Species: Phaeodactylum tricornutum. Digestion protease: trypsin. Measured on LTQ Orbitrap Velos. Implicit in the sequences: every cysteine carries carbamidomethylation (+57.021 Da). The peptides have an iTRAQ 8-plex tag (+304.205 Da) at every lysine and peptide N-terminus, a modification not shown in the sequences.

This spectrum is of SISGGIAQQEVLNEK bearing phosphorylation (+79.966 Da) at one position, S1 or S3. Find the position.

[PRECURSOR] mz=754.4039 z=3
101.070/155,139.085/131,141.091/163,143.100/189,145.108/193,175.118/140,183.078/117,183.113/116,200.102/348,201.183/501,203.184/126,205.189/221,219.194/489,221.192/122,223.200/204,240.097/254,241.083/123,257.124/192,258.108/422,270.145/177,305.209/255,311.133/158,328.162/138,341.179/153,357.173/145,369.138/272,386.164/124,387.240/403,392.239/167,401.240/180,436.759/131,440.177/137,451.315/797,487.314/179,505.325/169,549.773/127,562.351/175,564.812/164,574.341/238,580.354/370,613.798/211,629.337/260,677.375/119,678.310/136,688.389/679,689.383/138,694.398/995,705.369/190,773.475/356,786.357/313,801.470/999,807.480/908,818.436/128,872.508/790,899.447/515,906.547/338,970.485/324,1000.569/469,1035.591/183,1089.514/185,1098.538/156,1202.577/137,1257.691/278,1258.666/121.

The assignment to S3 agrees with b(1) at 392.239 and b(2) at 505.325, while the assignment to S1 does not. The position is S3, as in SIS[Phospho]GGIAQQEVLNEK.

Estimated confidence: confident, 98%
Labelled peaks:
ion	m/z
b(6)-H3PO4	801.470
y(3)	694.398
y(4)	807.480
y(1)	451.315
b(7)-H3PO4	872.508
b(5)-H3PO4	688.389
b(6)	899.447
b(8)-H3PO4	1000.569
int(QE)	258.108
y(2)	580.354
int(AQ)	200.102
y(5)	906.547
b(7)	970.485
b(5)	786.357
whole tag	305.209
int(QE-H2O)	240.097
b(3)-H3PO4	574.341
int(QQ)	257.124
y(6)	1035.591
b(2)-H2O	487.314
y(2)-H2O	562.351
b(2)	505.325
b(1)	392.239
b(8)	1098.538
Q immonium	101.070
int(QEV)	357.173
int(QQE)	386.164
y(3)-NH3	677.375